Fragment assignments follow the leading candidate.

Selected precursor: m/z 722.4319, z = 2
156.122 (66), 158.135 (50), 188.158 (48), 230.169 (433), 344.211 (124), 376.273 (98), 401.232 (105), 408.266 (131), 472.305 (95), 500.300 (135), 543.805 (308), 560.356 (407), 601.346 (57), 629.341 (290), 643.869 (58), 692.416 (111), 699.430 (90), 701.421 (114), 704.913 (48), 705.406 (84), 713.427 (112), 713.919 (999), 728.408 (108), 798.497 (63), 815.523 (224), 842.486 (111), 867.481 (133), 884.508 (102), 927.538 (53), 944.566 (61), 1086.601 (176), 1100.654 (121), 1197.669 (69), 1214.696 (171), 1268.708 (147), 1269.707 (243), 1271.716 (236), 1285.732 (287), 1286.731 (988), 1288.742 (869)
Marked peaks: y(1) = 376.27; y(3) = 560.36; y(5) = 815.52; y(5)^2+ = 408.27; y(6) = 944.57; y(8) = 1100.65; b(1) = 344.21; b(2) = 401.23; b(3) = 500.30; b(4) = 629.34; b(5) = 728.41; b(6) = 884.51; y(4)-17 = 699.43; y(5)-17 = 798.50; y(6)-17 = 927.54; b(6)-17 = 867.48; a(3) = 472.31; a(4) = 601.35; parent-18^2+ = 713.43; parent-17^2+ = 713.92; whole tag = 230.17
Rank 1: [+229.1629]-NGVEVRPSK[+229.1629]
Conf.: secure, 99%
Molecular formula: C57[13C]8H112N16[15N]2O18
Calculated monoisotopic mass: 1442.8611 Da
Share of listed intensity explained: 49%
Bond coverage: 7 of 8
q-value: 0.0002

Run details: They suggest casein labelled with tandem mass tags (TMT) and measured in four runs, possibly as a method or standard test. Proteins were digested with trypsin. Precursors were fragmented using HCD.